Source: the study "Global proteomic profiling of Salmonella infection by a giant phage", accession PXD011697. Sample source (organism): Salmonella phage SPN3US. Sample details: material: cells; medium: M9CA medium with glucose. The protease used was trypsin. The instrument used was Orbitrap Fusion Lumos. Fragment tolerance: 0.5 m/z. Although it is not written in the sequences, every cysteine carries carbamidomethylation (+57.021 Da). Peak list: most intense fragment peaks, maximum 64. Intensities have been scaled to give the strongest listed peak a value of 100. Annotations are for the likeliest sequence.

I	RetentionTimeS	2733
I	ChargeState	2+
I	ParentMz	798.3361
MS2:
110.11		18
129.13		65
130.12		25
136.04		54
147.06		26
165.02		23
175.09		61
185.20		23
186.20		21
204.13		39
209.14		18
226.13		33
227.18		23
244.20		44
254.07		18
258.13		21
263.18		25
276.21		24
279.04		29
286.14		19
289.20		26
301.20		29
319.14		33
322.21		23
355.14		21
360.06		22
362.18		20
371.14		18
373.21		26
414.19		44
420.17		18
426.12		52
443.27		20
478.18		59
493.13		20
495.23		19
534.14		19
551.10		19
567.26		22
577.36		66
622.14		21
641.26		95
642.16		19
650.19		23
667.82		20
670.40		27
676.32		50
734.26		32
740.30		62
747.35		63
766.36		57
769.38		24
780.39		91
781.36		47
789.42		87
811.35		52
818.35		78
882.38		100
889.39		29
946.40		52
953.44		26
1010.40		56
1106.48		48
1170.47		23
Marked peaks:
y1 175.09
b2 279.04
y2 322.21
b3 426.12
y4 478.18
y5 641.26
y5 13C 642.16
y6 740.30
precursor-H2O++ 789.42
y7 811.35
y8 882.38
y9 953.44
y10 1010.40
y11 1170.47
Assignment: YDM[+15.9949]CGAAAVYGVM[+15.9949]R
Probability correct: 99%
Modified residues: oxidation on M3 and oxidation on M13; Molecular formula: C66H102N18O22S3; Calculated monoisotopic mass: 1594.6578 Da; Intensity explained: 31%; Backbone bonds with an ion: 11 of 13